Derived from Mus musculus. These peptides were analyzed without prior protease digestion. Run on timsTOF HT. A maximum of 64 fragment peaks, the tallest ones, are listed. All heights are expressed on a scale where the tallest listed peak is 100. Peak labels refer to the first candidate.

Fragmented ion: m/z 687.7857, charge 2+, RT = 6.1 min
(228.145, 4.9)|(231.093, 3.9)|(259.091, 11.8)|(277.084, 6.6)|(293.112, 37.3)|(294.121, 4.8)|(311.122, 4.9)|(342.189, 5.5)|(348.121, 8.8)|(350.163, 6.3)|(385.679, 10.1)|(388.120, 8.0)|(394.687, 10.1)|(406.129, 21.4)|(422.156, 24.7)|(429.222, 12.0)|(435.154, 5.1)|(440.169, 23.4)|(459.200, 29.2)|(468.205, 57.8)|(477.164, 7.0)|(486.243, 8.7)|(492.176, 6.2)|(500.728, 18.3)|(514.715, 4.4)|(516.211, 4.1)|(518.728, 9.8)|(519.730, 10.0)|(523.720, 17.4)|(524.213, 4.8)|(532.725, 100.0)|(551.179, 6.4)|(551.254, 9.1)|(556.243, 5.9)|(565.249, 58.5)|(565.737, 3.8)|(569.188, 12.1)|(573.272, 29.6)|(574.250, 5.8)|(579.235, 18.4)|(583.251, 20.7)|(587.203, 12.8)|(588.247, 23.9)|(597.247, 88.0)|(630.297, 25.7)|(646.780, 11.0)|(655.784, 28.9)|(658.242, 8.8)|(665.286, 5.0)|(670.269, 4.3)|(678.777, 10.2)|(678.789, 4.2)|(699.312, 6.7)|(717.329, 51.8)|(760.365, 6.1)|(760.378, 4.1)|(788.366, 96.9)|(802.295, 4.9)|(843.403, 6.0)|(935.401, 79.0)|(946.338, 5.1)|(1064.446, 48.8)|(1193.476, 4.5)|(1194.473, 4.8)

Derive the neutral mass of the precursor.
Result 1373.557 Da; calc: (m/z − 1.00728) × 2.

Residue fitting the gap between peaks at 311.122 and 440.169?
Here the gap is 129.047, a match for glutamate (E) with its residue mass of 129.043.

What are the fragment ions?
311.122 is y2; 440.169 is y3; 587.203 is y4; 658.242 is y5; 802.295 is y7; 946.338 is y9; 228.145 is b2; 342.189 is b4; 429.222 is b5; 486.243 is b6; 573.272 is b7; 630.297 is b8; 717.329 is b9; 788.366 is b10; 394.687 is b10 2+; 935.401 is b11; 468.205 is b11 2+; 1064.446 is b12; 532.725 is b12 2+; 1193.476 is b13; 597.247 is b13 2+; 293.112 is y2-H2O; 422.156 is y3-H2O; 569.188 is y4-H2O; 556.243 is b7-NH3; 699.312 is b9-H2O; 350.163 is b9-H2O 2+; 385.679 is b10-H2O 2+; 459.200 is b11-H2O 2+; 523.720 is b12-H2O 2+; 524.213 is b12-NH3 2+; 588.247 is b13-H2O 2+; 655.784 is p-CH4SO 2+; 678.777 is p-H2O 2+; 259.091 is int. EE; 277.084 is int. M[Oxidation]E; 348.121 is int. AM[Oxidation]E; 388.120 is int. M[Oxidation]EE-H2O; 406.129 is int. M[Oxidation]EE; 435.154 is int. SAM[Oxidation]E; 477.164 is int. AM[Oxidation]EE; 1194.473 is b13 M+1

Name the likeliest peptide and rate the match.
RAGGSGSGSAM[Oxidation]EEY
Confidence: secure, 99%
Alternatives: none found